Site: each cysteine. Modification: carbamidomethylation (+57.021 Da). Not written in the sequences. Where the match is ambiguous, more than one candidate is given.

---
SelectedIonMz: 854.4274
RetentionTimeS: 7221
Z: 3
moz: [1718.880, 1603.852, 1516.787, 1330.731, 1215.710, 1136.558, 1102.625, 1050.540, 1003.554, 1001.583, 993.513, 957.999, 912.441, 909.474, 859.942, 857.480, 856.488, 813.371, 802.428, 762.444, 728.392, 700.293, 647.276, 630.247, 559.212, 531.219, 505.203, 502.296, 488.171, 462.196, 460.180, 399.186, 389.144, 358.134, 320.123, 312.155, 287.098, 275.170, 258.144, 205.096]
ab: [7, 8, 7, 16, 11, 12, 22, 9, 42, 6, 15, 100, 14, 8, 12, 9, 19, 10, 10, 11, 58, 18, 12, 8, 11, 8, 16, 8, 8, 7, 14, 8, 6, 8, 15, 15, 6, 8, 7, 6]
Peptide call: AAFGDNAPVDSWDLVFKPENIQK
Match confidence: 99%
PTMs: none; Molecular formula: C117H173N29O36; Monoisotopic mass: 2560.2598 Da; Precursor mass error: +0.2 ppm; Bonds covered: 15 of 22; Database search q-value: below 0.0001; Precursor neutral mass: 2560.260 Da
Annotation:
- 205.10: FG internal
- 258.14: y2-NH3
- 275.17: y2
- 287.10: GDN internal
- 312.16: PVD internal
- 320.12: FGD internal
- 358.13: GDNA internal
- 389.14: DSW internal
- 399.19: PVDS internal
- 462.20: b5
- 502.30: y4
- 559.21: b6-NH3
- 630.25: b7-NH3
- 647.28: b7
- 700.29: PVDSWD internal
- 728.39: y6
- 802.43: y13++
- 856.49: y7
- 859.94: y14++
- 909.47: y15++
- 958.00: y16++
- 993.51: y17++
- 1003.55: y8
- 1050.54: y18++
- 1102.63: y9
- 1136.56: y20++
- 1215.71: y10
- 1330.73: y11
- 1603.85: y13
- 1718.88: y14

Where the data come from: Organism: Pseudomonas aeruginosa PAO1. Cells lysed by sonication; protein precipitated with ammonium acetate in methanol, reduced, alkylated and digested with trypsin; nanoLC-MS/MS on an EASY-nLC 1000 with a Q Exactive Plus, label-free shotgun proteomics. Sample details: strain: PAO1; material: cell lysate; medium: iron-starvation medium. Protease for the digest: trypsin.